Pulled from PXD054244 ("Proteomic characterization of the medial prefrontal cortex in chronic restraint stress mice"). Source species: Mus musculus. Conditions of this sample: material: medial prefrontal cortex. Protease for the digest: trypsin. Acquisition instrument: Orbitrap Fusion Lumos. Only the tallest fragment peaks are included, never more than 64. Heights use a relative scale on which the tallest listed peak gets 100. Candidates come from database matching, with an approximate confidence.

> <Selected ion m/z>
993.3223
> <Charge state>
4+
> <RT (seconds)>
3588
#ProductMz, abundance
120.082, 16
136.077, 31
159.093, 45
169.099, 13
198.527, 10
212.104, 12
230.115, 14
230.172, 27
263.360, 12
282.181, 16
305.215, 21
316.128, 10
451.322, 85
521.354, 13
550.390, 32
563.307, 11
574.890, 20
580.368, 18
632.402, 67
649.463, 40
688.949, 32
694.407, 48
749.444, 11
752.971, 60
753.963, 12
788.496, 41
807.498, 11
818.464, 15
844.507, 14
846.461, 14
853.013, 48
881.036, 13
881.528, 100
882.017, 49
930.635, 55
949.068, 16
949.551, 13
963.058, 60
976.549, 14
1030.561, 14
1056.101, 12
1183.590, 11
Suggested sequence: [TMTpro]-K[TMTpro]AQVIDLQAEGYWEELLDTTQPAIVVK[TMTpro] (0.99)
Error: +8.0 ppm | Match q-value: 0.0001 | Order not fixed by the main ion series: K1-I5, E14-T19, T20-Q21, P22-I24
Fragment ions: 451.32 y1, 550.39 y2, 649.46 y3, 930.64 y6, 580.37 y8(2+), 574.89 b5(2+), 632.40 b6(2+), 688.95 b7(2+), 752.97 b8(2+), 788.50 b9(2+), 853.01 b10(2+), 881.53 b11(2+), 963.06 b12(2+), 1056.10 b13(2+), 844.51 b10-NH3(2+), 169.10 int(PA), 212.10 int(TQ-H2O), 230.12 int(TQ), 282.18 int(PAI), 316.13 int(WE), 136.08 imm Y, 159.09 imm W, 305.22 whole tag